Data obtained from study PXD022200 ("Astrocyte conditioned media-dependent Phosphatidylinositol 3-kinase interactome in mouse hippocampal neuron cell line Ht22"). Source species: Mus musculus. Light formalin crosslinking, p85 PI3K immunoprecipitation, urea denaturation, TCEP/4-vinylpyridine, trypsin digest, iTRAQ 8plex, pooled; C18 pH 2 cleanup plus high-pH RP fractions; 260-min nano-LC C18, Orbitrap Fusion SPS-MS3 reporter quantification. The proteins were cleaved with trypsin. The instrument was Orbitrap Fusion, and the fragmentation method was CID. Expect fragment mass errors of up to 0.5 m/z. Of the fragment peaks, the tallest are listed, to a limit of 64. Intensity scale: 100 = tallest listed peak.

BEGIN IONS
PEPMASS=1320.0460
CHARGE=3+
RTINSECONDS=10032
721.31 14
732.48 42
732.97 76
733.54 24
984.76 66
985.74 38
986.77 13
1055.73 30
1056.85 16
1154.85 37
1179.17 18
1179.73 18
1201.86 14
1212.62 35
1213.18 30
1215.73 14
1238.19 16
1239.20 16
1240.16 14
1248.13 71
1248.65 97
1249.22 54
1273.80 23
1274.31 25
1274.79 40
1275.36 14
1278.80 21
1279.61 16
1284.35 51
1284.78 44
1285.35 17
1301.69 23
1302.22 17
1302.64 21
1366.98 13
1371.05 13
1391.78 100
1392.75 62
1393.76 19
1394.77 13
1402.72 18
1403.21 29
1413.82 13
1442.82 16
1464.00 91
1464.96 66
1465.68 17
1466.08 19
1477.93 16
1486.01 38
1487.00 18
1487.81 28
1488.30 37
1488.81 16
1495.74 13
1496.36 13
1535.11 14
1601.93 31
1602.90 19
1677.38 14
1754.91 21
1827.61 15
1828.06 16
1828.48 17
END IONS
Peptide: (itraq8)-TEADTEQQALPLPDLAEQFAPPDVAPPLLIK(itraq8) + a sodium ion in place of a proton (+21.982 Da) (site open)
Confidence: low
Other candidates: n/a
Fragment matches: y6 at 984.76, y7 at 1055.73, y8 at 1154.85, y10 at 1366.98, y11 at 1464.00, y11^2 at 732.48, y12 at 1535.11, y19^2 at 1179.17, y21^2 at 1284.35, y28^2 at 1677.38, b4 at 721.31, b9 at 1278.80, b10 at 1391.78, b12 at 1601.93, b19^2 at 1212.62, b20^2 at 1248.13, b23^2 at 1402.72, b25^2 at 1487.81, b20-H2O^2 at 1239.20, y6 M+1 at 985.74, y7 M+1 at 1056.85, b9 M+1 at 1279.61, b10 M+1 at 1392.75, y11 M+1 at 1464.96, b12 M+1 at 1602.90